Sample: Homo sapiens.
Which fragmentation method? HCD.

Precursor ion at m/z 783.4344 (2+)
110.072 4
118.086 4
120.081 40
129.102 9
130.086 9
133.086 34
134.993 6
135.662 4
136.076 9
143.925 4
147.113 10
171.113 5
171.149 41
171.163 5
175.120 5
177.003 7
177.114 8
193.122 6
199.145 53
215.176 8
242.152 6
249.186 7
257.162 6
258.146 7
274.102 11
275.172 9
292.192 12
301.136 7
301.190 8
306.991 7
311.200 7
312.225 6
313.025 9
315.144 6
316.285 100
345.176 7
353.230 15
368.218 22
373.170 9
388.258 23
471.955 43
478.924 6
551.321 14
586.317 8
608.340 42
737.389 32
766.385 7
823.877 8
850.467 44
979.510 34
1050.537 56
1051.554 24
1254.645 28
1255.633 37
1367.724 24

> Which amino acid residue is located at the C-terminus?
The residue is lysine (K).

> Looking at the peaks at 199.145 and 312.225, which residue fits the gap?
The separation is 113.080, consistent with leucine or isoleucine (L/I) at residue mass 113.084.

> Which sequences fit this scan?
VVLGFAELEGYLQK, firm

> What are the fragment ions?
immonium F 120.08
y1-18 129.10
y1-17 130.09
immonium Y 136.08
y1 147.11
internal LG 171.11
a2 171.15
b2 199.15
internal LQ 242.15
y2-18 257.16
y2-17 258.15
y2 275.17
b3 312.23
y3 388.26
y4 551.32
y5 608.34
y6 737.39
y7 850.47
y8 979.51
y9 1050.54
y11 1254.65
y12 1367.72